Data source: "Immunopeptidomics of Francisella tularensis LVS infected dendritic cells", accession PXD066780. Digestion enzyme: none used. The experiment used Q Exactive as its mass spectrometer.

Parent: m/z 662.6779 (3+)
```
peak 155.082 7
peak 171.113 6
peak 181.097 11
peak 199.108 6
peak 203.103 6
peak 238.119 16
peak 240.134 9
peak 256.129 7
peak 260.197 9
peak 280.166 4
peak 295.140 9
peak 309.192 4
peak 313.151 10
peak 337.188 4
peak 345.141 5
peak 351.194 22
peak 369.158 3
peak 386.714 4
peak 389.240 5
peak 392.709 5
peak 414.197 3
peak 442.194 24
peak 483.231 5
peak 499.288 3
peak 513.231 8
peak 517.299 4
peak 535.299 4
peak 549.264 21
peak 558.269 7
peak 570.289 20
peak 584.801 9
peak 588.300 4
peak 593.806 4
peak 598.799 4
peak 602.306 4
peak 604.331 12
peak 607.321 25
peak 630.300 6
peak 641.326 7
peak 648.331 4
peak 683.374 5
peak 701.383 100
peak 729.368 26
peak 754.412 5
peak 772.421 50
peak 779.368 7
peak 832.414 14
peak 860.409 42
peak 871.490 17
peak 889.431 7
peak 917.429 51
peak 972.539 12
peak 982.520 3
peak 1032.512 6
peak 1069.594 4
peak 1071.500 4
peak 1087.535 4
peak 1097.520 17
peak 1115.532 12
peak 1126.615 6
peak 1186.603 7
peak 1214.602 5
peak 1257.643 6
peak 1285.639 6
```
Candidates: {"GPDGRFVMGPTVAPSQEKL": "almost certain, 99%"}
Mods: none
Mass error: +3.9 ppm
From protein: Protein turtle homolog A (Igsf9, Q05BQ1)
Protein positions: 848-866
Precursor neutral mass: 1985.012 Da
Order taken from the database: G1-P2, D3-R5, K18-L19
Peak assignments:
ion	m/z
y2	260.20
y3	389.24
y4	517.30
y5	604.33
y6	701.38
y6++	351.19
y7	772.42
y7++	386.71
y8	871.49
y9	972.54
y10	1069.59
y10++	535.30
y11	1126.62
y12	1257.64
b2	155.08
b5	483.23
b6	630.30
b7	729.37
b8	860.41
b9	917.43
b11	1115.53
b11++	558.27
b12	1214.60
b13	1285.64
y4-H2O	499.29
y6-H2O	683.37
y7-H2O	754.41
b11-H2O	1097.52
b11-H2O++	549.26
b12-H2O++	598.80
a6	602.31
a8	832.41
a9	889.43
a11	1087.54
a12	1186.60
int VA	171.11
int PT-H2O	181.10
int PT	199.11
int GPT-H2O	238.12
int GPT	256.13
int PSQ-H2O	295.14
int PSQ	313.15
int SQE	345.14
int PSQE	442.19
int PSQEK	570.29